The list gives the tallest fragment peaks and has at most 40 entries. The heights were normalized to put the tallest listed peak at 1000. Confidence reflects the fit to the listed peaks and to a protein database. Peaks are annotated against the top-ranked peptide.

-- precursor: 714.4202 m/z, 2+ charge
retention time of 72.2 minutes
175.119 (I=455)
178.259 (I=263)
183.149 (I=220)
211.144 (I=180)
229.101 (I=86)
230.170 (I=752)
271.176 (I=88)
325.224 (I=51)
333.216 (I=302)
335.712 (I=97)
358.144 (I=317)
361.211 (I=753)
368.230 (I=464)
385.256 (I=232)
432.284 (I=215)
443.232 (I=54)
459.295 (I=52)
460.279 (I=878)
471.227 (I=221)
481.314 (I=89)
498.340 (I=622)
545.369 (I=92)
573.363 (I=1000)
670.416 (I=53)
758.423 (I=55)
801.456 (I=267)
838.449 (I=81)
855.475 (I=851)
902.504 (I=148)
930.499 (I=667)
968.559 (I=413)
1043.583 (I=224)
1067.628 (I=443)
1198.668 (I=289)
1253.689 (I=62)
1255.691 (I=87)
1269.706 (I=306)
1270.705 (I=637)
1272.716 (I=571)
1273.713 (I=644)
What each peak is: y1 175.119; y3 385.256; y4 498.340; y6 758.423; y7 855.475; y8 968.559; y9 1067.628; b1 361.211; b2 460.279; b3 573.363; b4 670.416; b5 801.456; b6 930.499; b7 1043.583; y2-NH3 271.176; y3-NH3 368.230; y4-NH3 481.314; y7-NH3 838.449; a1 333.216; a2 432.284; a3 545.369; a6 902.504; LP-CO internal 183.149; LP internal 211.144; PM internal 229.101; PME internal 358.144; LPME internal 471.227; whole tag 230.170
Putative peptide: [+229.1629]-MVLPMELPIR, probability 99%
Mods: a TMT 6/10/11-plex tag on the N-terminus
Chemical formula: C62[13C]4H115N14[15N]O15S2
Monoisotopic mass: 1426.8243 Da
Matched intensity: 77%
Protein: Cytochrome c oxidase subunit 2 (COX2, Q8WBA9)
Species: Cricetulus griseus
Order not shown by the fragments: P8-I9

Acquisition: Sample species: Cricetulus griseus. The sample: tmt channels: CHO-K1-IgG cells, CHL-YN-IgG cells, lung tissue (triplicates); fraction: 23. Protein digestion was performed with trypsin. Fragmentation: HCD; instrument: Orbitrap Fusion Lumos.